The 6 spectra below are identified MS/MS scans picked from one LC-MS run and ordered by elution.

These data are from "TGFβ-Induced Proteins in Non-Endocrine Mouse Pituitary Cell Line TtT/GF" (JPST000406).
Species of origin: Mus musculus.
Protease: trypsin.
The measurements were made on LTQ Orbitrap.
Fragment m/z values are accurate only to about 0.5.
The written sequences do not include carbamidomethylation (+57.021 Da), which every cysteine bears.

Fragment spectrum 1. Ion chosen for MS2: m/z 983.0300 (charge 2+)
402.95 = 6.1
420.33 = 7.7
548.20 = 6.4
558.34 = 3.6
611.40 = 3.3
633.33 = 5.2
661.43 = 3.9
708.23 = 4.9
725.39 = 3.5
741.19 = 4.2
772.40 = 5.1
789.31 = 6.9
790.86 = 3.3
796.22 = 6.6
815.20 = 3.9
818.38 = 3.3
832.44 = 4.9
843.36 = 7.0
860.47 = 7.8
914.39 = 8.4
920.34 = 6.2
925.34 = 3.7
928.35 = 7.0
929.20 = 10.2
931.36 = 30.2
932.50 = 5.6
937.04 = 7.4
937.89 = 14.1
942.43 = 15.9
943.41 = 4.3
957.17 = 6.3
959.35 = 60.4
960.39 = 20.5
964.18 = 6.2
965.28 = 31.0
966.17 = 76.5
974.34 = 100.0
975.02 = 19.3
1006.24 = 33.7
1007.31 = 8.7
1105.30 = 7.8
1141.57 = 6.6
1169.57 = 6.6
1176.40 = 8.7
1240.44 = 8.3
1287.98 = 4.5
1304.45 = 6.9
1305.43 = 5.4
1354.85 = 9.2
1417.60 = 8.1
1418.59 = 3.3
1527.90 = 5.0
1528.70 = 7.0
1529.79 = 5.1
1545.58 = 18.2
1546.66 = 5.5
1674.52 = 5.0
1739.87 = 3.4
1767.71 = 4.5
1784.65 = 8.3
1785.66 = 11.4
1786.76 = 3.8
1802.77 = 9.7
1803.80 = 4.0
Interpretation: R[Label:13C(6)]QEQIQAVPIANCQAAR[Label:13C(6)], 99%
Precursor mass error: +2.1 ppm
Backbone bonds with an ion: 11 of 16
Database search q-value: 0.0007
What each peak is:
402.95 = 6.1 "b3-NH3"
420.33 = 7.7 "none"
548.20 = 6.4 "b4"
558.34 = 3.6 "none"
611.40 = 3.3 "none"
633.33 = 5.2 "a5"
661.43 = 3.9 "none"
708.23 = 4.9 "y6-NH3"
725.39 = 3.5 "y6"
741.19 = 4.2 "none"
772.40 = 5.1 "b6-NH3"
789.31 = 6.9 "b6"
790.86 = 3.3 "none"
796.22 = 6.6 "y7"
815.20 = 3.9 "none"
818.38 = 3.3 "none"
832.44 = 4.9 "a7"
843.36 = 7.0 "b7-NH3"
860.47 = 7.8 "b7"
914.39 = 8.4 "none"
920.34 = 6.2 "none"
925.34 = 3.7 "none"
928.35 = 7.0 "none"
929.20 = 10.2 "none"
931.36 = 30.2 "a8"
932.50 = 5.6 "none"
937.04 = 7.4 "none"
937.89 = 14.1 "none"
942.43 = 15.9 "b8-NH3"
943.41 = 4.3 "b8-NH3 13C"
957.17 = 6.3 "none"
959.35 = 60.4 "b8"
960.39 = 20.5 "b8 13C"
964.18 = 6.2 "none"
965.28 = 31.0 "none"
966.17 = 76.5 "none"
974.34 = 100.0 "none"
975.02 = 19.3 "none"
1006.24 = 33.7 "y9"
1007.31 = 8.7 "y9 13C"
1105.30 = 7.8 "y10"
1141.57 = 6.6 "a10"
1169.57 = 6.6 "b10"
1176.40 = 8.7 "y11"
1240.44 = 8.3 "b11"
1287.98 = 4.5 "none"
1304.45 = 6.9 "y12"
1305.43 = 5.4 "y12 13C"
1354.85 = 9.2 "b12"
1417.60 = 8.1 "y13"
1418.59 = 3.3 "y13 13C"
1527.90 = 5.0 "none"
1528.70 = 7.0 "y14-NH3"
1529.79 = 5.1 "y14-NH3 13C"
1545.58 = 18.2 "y14"
1546.66 = 5.5 "y14 13C"
1674.52 = 5.0 "none"
1739.87 = 3.4 "none"
1767.71 = 4.5 "b16-NH3"
1784.65 = 8.3 "b16"
1785.66 = 11.4 "y16-NH3"
1786.76 = 3.8 "y16-NH3 13C"
1802.77 = 9.7 "y16"
1803.80 = 4.0 "y16 13C"

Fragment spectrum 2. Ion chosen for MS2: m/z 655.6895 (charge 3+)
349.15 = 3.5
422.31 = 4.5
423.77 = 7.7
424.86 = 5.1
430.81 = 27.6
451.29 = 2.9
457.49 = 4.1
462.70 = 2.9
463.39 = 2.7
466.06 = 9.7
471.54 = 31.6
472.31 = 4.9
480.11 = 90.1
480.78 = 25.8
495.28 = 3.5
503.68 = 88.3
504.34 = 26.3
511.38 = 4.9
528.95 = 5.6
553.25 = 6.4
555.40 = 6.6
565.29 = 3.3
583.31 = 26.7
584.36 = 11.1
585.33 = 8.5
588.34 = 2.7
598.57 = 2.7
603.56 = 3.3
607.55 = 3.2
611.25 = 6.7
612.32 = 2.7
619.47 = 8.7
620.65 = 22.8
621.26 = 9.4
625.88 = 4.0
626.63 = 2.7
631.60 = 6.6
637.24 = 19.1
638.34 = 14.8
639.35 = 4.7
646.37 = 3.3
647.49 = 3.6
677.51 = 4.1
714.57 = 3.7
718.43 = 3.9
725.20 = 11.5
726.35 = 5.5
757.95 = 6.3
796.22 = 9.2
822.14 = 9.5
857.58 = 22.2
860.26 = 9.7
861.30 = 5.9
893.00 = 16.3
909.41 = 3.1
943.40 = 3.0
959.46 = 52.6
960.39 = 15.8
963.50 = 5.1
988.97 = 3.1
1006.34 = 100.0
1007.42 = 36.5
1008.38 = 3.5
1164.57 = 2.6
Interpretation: R[Label:13C(6)]QEQIQAVPIANCQAAR[Label:13C(6)], 99%
Precursor mass error: +2.7 ppm
Backbone bonds with an ion: 9 of 16
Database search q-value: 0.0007
What each peak is:
349.15 = 3.5 "none"
422.31 = 4.5 "none"
423.77 = 7.7 "none"
424.86 = 5.1 "none"
430.81 = 27.6 "b7++"
451.29 = 2.9 "y4"
457.49 = 4.1 "none"
462.70 = 2.9 "none"
463.39 = 2.7 "none"
466.06 = 9.7 "none"
471.54 = 31.6 "none"
472.31 = 4.9 "none"
480.11 = 90.1 "b8++"
480.78 = 25.8 "none"
495.28 = 3.5 "none"
503.68 = 88.3 "y9++"
504.34 = 26.3 "none"
511.38 = 4.9 "none"
528.95 = 5.6 "none"
553.25 = 6.4 "y10++"
555.40 = 6.6 "none"
565.29 = 3.3 "none"
583.31 = 26.7 "none"
584.36 = 11.1 "none"
585.33 = 8.5 "none"
588.34 = 2.7 "none"
598.57 = 2.7 "none"
603.56 = 3.3 "none"
607.55 = 3.2 "none"
611.25 = 6.7 "y5"
612.32 = 2.7 "y5 13C"
619.47 = 8.7 "none"
620.65 = 22.8 "b11++"
621.26 = 9.4 "none"
625.88 = 4.0 "none"
626.63 = 2.7 "none"
631.60 = 6.6 "none"
637.24 = 19.1 "none"
638.34 = 14.8 "none"
639.35 = 4.7 "none"
646.37 = 3.3 "none"
647.49 = 3.6 "none"
677.51 = 4.1 "none"
714.57 = 3.7 "none"
718.43 = 3.9 "none"
725.20 = 11.5 "y6"
726.35 = 5.5 "y6 13C"
757.95 = 6.3 "b13++"
796.22 = 9.2 "y7"
822.14 = 9.5 "b14++"
857.58 = 22.2 "b15++"
860.26 = 9.7 "b7"
861.30 = 5.9 "b7 13C"
893.00 = 16.3 "b16++ or y16-H2O++"
909.41 = 3.1 "y8"
943.40 = 3.0 "none"
959.46 = 52.6 "b8"
960.39 = 15.8 "b8 13C"
963.50 = 5.1 "none"
988.97 = 3.1 "none"
1006.34 = 100.0 "y9"
1007.42 = 36.5 "y9 13C"
1008.38 = 3.5 "none"
1164.57 = 2.6 "none"

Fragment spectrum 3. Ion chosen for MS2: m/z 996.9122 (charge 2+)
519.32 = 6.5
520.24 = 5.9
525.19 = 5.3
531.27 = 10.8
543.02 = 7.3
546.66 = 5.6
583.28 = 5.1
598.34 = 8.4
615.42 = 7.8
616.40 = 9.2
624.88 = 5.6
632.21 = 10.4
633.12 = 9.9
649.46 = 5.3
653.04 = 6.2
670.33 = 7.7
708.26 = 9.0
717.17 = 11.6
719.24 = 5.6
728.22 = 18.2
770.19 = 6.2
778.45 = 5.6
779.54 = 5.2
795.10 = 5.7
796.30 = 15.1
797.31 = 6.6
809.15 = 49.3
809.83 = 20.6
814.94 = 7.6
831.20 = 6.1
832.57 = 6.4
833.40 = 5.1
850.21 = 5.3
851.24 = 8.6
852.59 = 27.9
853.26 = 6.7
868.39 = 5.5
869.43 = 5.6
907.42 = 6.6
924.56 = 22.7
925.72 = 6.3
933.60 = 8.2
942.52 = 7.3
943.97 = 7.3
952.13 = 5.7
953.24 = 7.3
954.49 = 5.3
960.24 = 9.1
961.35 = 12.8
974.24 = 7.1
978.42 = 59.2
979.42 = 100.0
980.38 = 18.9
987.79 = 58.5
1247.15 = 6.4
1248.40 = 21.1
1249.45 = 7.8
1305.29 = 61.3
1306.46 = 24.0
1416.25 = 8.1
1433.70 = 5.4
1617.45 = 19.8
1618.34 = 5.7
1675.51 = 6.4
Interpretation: QCSPSQGPCCTAQCAFK[Label:13C(6)], 90%
Precursor mass error: +2.3 ppm
Backbone bonds with an ion: 6 of 16
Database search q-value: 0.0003
What each peak is:
519.32 = 6.5 "none"
520.24 = 5.9 "none"
525.19 = 5.3 "none"
531.27 = 10.8 "y4"
543.02 = 7.3 "b5-NH3"
546.66 = 5.6 "none"
583.28 = 5.1 "none"
598.34 = 8.4 "none"
615.42 = 7.8 "none"
616.40 = 9.2 "none"
624.88 = 5.6 "y10++"
632.21 = 10.4 "none"
633.12 = 9.9 "none"
649.46 = 5.3 "none"
653.04 = 6.2 "none"
670.33 = 7.7 "none"
708.26 = 9.0 "y12-H2O++"
717.17 = 11.6 "a7 or y12++"
719.24 = 5.6 "none"
728.22 = 18.2 "b7-NH3"
770.19 = 6.2 "none"
778.45 = 5.6 "none"
779.54 = 5.2 "none"
795.10 = 5.7 "none"
796.30 = 15.1 "none"
797.31 = 6.6 "none"
809.15 = 49.3 "y14++"
809.83 = 20.6 "none"
814.94 = 7.6 "none"
831.20 = 6.1 "y7"
832.57 = 6.4 "none"
833.40 = 5.1 "none"
850.21 = 5.3 "none"
851.24 = 8.6 "none"
852.59 = 27.9 "y15++"
853.26 = 6.7 "none"
868.39 = 5.5 "none"
869.43 = 5.6 "none"
907.42 = 6.6 "none"
924.56 = 22.7 "none"
925.72 = 6.3 "none"
933.60 = 8.2 "none"
942.52 = 7.3 "none"
943.97 = 7.3 "none"
952.13 = 5.7 "none"
953.24 = 7.3 "none"
954.49 = 5.3 "none"
960.24 = 9.1 "none"
961.35 = 12.8 "none"
974.24 = 7.1 "none"
978.42 = 59.2 "none"
979.42 = 100.0 "none"
980.38 = 18.9 "none"
987.79 = 58.5 "p-H2O++"
1247.15 = 6.4 "none"
1248.40 = 21.1 "y10"
1249.45 = 7.8 "y10 13C"
1305.29 = 61.3 "y11"
1306.46 = 24.0 "y11 13C"
1416.25 = 8.1 "none"
1433.70 = 5.4 "none"
1617.45 = 19.8 "y14"
1618.34 = 5.7 "y14 13C"
1675.51 = 6.4 "b15-H2O"

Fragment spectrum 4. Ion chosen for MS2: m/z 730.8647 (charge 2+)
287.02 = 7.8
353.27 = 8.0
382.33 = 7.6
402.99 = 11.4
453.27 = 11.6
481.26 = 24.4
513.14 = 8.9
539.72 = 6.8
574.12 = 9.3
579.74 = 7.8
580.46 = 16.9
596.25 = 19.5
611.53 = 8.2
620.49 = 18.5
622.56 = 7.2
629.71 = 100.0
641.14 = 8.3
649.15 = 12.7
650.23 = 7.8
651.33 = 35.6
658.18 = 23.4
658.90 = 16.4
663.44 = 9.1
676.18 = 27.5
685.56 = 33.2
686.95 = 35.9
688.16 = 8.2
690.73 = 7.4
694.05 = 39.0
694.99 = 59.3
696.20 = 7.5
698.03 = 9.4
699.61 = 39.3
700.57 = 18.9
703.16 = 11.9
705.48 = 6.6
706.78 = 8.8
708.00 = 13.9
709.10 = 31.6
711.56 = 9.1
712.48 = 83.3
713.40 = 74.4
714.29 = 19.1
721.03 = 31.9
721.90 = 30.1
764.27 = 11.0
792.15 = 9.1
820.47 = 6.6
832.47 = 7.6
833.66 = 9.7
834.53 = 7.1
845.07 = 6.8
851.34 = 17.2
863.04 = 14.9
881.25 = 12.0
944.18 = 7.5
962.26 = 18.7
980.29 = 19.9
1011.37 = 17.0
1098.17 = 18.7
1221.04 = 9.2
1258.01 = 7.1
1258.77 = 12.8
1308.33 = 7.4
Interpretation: TTCSCSLAVQLSK[Label:13C(6)], 99%
Precursor mass error: +2.9 ppm
Backbone bonds with an ion: 9 of 12
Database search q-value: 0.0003
What each peak is:
287.02 = 7.8 "none"
353.27 = 8.0 "y3"
382.33 = 7.6 "none"
402.99 = 11.4 "none"
453.27 = 11.6 "none"
481.26 = 24.4 "y4"
513.14 = 8.9 "none"
539.72 = 6.8 "none"
574.12 = 9.3 "none"
579.74 = 7.8 "none"
580.46 = 16.9 "y5"
596.25 = 19.5 "none"
611.53 = 8.2 "none"
620.49 = 18.5 "none"
622.56 = 7.2 "none"
629.71 = 100.0 "y11++"
641.14 = 8.3 "none"
649.15 = 12.7 "none"
650.23 = 7.8 "none"
651.33 = 35.6 "y6"
658.18 = 23.4 "none"
658.90 = 16.4 "none"
663.44 = 9.1 "none"
676.18 = 27.5 "none"
685.56 = 33.2 "none"
686.95 = 35.9 "none"
688.16 = 8.2 "none"
690.73 = 7.4 "none"
694.05 = 39.0 "none"
694.99 = 59.3 "none"
696.20 = 7.5 "none"
698.03 = 9.4 "none"
699.61 = 39.3 "none"
700.57 = 18.9 "none"
703.16 = 11.9 "none"
705.48 = 6.6 "none"
706.78 = 8.8 "none"
708.00 = 13.9 "none"
709.10 = 31.6 "none"
711.56 = 9.1 "none"
712.48 = 83.3 "none"
713.40 = 74.4 "none"
714.29 = 19.1 "none"
721.03 = 31.9 "none"
721.90 = 30.1 "none"
764.27 = 11.0 "y7"
792.15 = 9.1 "b7-H2O"
820.47 = 6.6 "none"
832.47 = 7.6 "none"
833.66 = 9.7 "none"
834.53 = 7.1 "none"
845.07 = 6.8 "none"
851.34 = 17.2 "y8"
863.04 = 14.9 "none"
881.25 = 12.0 "b8"
944.18 = 7.5 "none"
962.26 = 18.7 "b9-H2O"
980.29 = 19.9 "b9"
1011.37 = 17.0 "y9"
1098.17 = 18.7 "none"
1221.04 = 9.2 "none"
1258.01 = 7.1 "none"
1258.77 = 12.8 "none"
1308.33 = 7.4 "b12"

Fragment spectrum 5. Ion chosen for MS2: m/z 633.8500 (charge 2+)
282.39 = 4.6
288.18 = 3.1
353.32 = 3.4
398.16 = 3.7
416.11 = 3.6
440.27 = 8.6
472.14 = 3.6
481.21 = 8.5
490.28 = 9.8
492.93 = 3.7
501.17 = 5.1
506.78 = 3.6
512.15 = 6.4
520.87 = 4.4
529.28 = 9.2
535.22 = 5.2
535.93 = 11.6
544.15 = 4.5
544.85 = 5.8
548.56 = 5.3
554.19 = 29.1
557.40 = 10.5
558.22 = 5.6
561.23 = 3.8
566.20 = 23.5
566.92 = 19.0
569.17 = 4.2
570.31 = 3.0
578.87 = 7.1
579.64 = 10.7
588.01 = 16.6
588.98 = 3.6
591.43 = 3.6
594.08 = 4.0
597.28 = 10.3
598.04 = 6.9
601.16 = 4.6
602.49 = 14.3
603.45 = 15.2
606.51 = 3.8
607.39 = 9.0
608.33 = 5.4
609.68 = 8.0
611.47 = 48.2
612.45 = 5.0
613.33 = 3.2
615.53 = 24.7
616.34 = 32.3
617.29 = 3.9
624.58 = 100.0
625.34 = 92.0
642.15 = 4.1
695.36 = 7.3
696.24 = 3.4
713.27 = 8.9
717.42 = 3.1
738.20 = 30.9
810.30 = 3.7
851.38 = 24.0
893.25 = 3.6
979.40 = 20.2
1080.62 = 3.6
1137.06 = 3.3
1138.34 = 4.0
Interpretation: WTQLLANSATR[Label:13C(6)], 99%
Precursor mass error: +2.4 ppm
Backbone bonds with an ion: 7 of 10
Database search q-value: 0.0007
What each peak is:
282.39 = 4.6 "none"
288.18 = 3.1 "b2"
353.32 = 3.4 "none"
398.16 = 3.7 "b3-H2O"
416.11 = 3.6 "b3"
440.27 = 8.6 "y4"
472.14 = 3.6 "none"
481.21 = 8.5 "y9-H2O++"
490.28 = 9.8 "y9++"
492.93 = 3.7 "none"
501.17 = 5.1 "a4"
506.78 = 3.6 "none"
512.15 = 6.4 "b4-NH3"
520.87 = 4.4 "none"
529.28 = 9.2 "b4"
535.22 = 5.2 "none"
535.93 = 11.6 "none"
544.15 = 4.5 "none"
544.85 = 5.8 "none"
548.56 = 5.3 "none"
554.19 = 29.1 "y5"
557.40 = 10.5 "none"
558.22 = 5.6 "none"
561.23 = 3.8 "none"
566.20 = 23.5 "none"
566.92 = 19.0 "none"
569.17 = 4.2 "none"
570.31 = 3.0 "none"
578.87 = 7.1 "none"
579.64 = 10.7 "none"
588.01 = 16.6 "none"
588.98 = 3.6 "none"
591.43 = 3.6 "none"
594.08 = 4.0 "none"
597.28 = 10.3 "none"
598.04 = 6.9 "none"
601.16 = 4.6 "none"
602.49 = 14.3 "none"
603.45 = 15.2 "none"
606.51 = 3.8 "none"
607.39 = 9.0 "none"
608.33 = 5.4 "none"
609.68 = 8.0 "none"
611.47 = 48.2 "none"
612.45 = 5.0 "none"
613.33 = 3.2 "none"
615.53 = 24.7 "none"
616.34 = 32.3 "none"
617.29 = 3.9 "none"
624.58 = 100.0 "p-H2O++"
625.34 = 92.0 "none"
642.15 = 4.1 "b5"
695.36 = 7.3 "b6-H2O"
696.24 = 3.4 "none"
713.27 = 8.9 "b6"
717.42 = 3.1 "none"
738.20 = 30.9 "y7"
810.30 = 3.7 "b7-NH3"
851.38 = 24.0 "y8"
893.25 = 3.6 "none"
979.40 = 20.2 "y9"
1080.62 = 3.6 "y10"
1137.06 = 3.3 "none"
1138.34 = 4.0 "none"

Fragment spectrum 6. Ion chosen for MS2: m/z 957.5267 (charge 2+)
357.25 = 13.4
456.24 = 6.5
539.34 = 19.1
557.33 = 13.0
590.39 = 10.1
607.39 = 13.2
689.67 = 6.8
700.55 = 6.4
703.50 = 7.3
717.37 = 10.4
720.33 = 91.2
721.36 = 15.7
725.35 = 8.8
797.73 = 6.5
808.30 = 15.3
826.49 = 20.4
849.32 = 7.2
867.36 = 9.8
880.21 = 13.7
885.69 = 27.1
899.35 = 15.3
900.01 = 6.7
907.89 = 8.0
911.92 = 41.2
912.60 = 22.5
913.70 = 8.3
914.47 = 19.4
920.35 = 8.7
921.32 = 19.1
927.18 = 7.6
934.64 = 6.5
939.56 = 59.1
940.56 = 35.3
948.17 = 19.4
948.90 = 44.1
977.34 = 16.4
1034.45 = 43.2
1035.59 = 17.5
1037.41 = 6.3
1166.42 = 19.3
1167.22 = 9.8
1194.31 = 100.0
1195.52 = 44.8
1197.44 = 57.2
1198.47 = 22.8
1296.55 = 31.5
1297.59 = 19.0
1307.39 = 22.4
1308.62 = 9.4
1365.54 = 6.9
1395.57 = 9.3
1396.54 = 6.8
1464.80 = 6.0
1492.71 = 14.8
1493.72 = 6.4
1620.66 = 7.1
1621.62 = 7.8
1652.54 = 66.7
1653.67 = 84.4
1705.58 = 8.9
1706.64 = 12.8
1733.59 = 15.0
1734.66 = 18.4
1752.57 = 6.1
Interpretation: VR[Label:13C(6)]PCVVYGGAEIGQQIR[Label:13C(6)], 99%
Precursor mass error: +2.3 ppm
Backbone bonds with an ion: 14 of 16
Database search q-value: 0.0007
What each peak is:
357.25 = 13.4 "none"
456.24 = 6.5 "none"
539.34 = 19.1 "none"
557.33 = 13.0 "none"
590.39 = 10.1 "none"
607.39 = 13.2 "y5"
689.67 = 6.8 "none"
700.55 = 6.4 "none"
703.50 = 7.3 "none"
717.37 = 10.4 "b6"
720.33 = 91.2 "y6"
721.36 = 15.7 "y6 13C"
725.35 = 8.8 "none"
797.73 = 6.5 "none"
808.30 = 15.3 "none"
826.49 = 20.4 "none"
849.32 = 7.2 "y7"
867.36 = 9.8 "b16++"
880.21 = 13.7 "b7"
885.69 = 27.1 "none"
899.35 = 15.3 "none"
900.01 = 6.7 "none"
907.89 = 8.0 "y16++"
911.92 = 41.2 "none"
912.60 = 22.5 "none"
913.70 = 8.3 "none"
914.47 = 19.4 "none"
920.35 = 8.7 "y8"
921.32 = 19.1 "none"
927.18 = 7.6 "none"
934.64 = 6.5 "none"
939.56 = 59.1 "none"
940.56 = 35.3 "none"
948.17 = 19.4 "p-H2O++"
948.90 = 44.1 "none"
977.34 = 16.4 "y9"
1034.45 = 43.2 "y10"
1035.59 = 17.5 "y10 13C"
1037.41 = 6.3 "a10"
1166.42 = 19.3 "a11"
1167.22 = 9.8 "none"
1194.31 = 100.0 "b11"
1195.52 = 44.8 "none"
1197.44 = 57.2 "y11"
1198.47 = 22.8 "y11 13C"
1296.55 = 31.5 "y12"
1297.59 = 19.0 "y12 13C"
1307.39 = 22.4 "b12"
1308.62 = 9.4 "none"
1365.54 = 6.9 "none"
1395.57 = 9.3 "y13"
1396.54 = 6.8 "y13 13C"
1464.80 = 6.0 "a14"
1492.71 = 14.8 "b14"
1493.72 = 6.4 "b14 13C"
1620.66 = 7.1 "b15"
1621.62 = 7.8 "b15 13C"
1652.54 = 66.7 "y15"
1653.67 = 84.4 "y15 13C"
1705.58 = 8.9 "none"
1706.64 = 12.8 "none"
1733.59 = 15.0 "b16"
1734.66 = 18.4 "b16 13C"
1752.57 = 6.1 "none"